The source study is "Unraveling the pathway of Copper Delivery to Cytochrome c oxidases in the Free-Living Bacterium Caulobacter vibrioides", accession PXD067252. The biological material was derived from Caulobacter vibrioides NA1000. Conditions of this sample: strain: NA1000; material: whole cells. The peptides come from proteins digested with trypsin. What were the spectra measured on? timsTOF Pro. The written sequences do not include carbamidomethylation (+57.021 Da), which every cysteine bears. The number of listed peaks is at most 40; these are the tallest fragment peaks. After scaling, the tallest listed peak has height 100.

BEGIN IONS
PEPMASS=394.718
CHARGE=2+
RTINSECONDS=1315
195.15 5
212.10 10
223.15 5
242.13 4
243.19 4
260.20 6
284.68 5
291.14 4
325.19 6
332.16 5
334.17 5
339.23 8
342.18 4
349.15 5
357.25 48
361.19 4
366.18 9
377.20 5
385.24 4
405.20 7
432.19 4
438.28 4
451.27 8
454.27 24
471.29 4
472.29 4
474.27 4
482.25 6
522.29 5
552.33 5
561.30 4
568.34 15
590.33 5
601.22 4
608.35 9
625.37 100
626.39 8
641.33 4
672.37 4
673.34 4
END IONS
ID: YGPNPLK
Estimated probability: 0.99
Modified residues: none | Molecular formula: C37H57N9O10 | Monoisotopic mass: 787.4228 Da | Cleavages seen: 5 of 6 | Protein match: Conserved hypothetical membrane protein (CCNA_02260, A0A0H3C9Y9) | Position in protein: 124-130 | Taxon: Caulobacter vibrioides
Matched peaks:
y6 625.37
y3 357.25
y4-NH3 454.27
y5 568.34
internal GPNP 366.18
y2 260.20
internal NPL 325.19
y5²⁺ 284.68
y4 471.29
b4 432.19